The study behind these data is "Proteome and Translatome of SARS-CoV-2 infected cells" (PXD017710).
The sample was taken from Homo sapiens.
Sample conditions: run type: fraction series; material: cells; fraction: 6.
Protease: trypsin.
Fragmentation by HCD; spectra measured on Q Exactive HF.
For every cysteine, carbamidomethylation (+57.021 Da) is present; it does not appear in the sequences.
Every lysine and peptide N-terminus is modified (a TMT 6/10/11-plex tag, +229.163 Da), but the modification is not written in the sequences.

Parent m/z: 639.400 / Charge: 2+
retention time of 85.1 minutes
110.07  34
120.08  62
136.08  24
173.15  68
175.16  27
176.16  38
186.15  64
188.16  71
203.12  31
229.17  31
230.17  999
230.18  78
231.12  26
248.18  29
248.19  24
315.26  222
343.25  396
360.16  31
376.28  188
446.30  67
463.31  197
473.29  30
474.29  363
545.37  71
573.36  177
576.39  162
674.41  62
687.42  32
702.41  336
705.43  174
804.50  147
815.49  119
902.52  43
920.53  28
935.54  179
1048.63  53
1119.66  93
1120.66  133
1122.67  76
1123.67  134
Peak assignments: {"y1": 376.28, "y2": 463.31, "y3": 576.39, "y4": 705.43, "y5": 804.50, "y6": 935.54, "b1": 343.25, "b2": 474.29, "b3": 573.36, "b4": 702.41, "b5": 815.49, "b6": 902.52, "y4-H2O": 687.42, "a1": 315.26, "a2": 446.30, "a3": 545.37, "a4": 674.41, "internal-MV-CO": 203.12, "internal-MV": 231.12, "internal-MVE": 360.16, "tag ion": 230.17}
Leading candidate: LMVELSK - high, 99%
PTMs: only the fixed ones; Elemental formula: C52[13C]8H106N10[15N]2O15S; Monoisotopic mass: 1276.7830 Da; Explained intensity: 79%; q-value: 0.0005; Protein: T-complex protein 1 subunit epsilon (CCT5, P48643); Neutral mass: 1276.785 Da; Residues whose order the peaks leave open: none